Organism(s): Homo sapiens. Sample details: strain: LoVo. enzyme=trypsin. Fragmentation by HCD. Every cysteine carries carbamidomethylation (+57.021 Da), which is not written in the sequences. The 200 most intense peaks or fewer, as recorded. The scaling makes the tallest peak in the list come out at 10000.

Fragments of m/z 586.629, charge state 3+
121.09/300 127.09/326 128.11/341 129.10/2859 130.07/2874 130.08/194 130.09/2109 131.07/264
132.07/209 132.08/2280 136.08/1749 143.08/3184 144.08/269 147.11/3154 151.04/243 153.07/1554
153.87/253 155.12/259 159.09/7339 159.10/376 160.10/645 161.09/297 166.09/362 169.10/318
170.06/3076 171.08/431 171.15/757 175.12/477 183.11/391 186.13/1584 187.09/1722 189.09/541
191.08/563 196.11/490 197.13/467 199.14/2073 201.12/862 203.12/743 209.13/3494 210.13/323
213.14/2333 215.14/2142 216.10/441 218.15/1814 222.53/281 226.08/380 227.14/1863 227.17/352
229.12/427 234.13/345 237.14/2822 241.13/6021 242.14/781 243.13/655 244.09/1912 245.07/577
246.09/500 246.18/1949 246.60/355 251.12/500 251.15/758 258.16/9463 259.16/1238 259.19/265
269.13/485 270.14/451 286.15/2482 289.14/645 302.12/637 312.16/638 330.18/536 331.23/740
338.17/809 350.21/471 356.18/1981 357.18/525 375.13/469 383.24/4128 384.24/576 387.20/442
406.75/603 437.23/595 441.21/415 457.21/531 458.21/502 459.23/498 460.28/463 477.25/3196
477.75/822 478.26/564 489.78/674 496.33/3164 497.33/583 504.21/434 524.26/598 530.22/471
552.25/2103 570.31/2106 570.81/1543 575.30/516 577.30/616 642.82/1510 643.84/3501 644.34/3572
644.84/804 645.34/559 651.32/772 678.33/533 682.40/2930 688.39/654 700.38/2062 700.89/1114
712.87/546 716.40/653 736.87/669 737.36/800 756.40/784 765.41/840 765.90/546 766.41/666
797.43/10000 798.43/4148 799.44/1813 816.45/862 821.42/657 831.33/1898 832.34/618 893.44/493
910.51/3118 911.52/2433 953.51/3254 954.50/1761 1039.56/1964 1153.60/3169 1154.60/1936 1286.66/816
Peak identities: 147.11 = y1; 246.18 = y2; 383.24 = y3; 496.33 = y4; 682.40 = y5; 797.43 = y6; 910.51 = y7; 1039.56 = y8; 1153.60 = y9; 577.30 = y9^2; 642.82 = y10^2; 736.87 = y12^2; 286.15 = b2; 387.20 = b3; 129.10 = y1-H2O; 130.09 = y1-NH3; 831.33 = b7-NH3; 258.16 = a2; 350.21 = internal-LHV; 375.13 = internal-MNE; 437.23 = internal-WLH; 552.25 = internal-DWLH; 159.09 = immonium W; 160.10 = immonium W iso1; 259.16 = a2 iso1; 384.24 = y3 iso1; 497.33 = y4 iso1; 798.43 = y6 iso1; 799.44 = y6 iso2; 832.34 = b7-NH3 iso1; 911.52 = y7 iso1; 1154.60 = y9 iso1
Leading candidate: WVTSMNEIDWLHVK (prob. 0.99)
Modifications: none
Elemental formula: C81H120N20O22S
Bonds covered: 12 of 13
From protein: Ubiquitin carboxyl-terminal hydrolase 40 (USP40, Q9NVE5)
Position in protein: 741-754
Taxon: Homo sapiens
Measured neutral mass: 1756.865 Da
Residues whose order the peaks leave open: W1-V2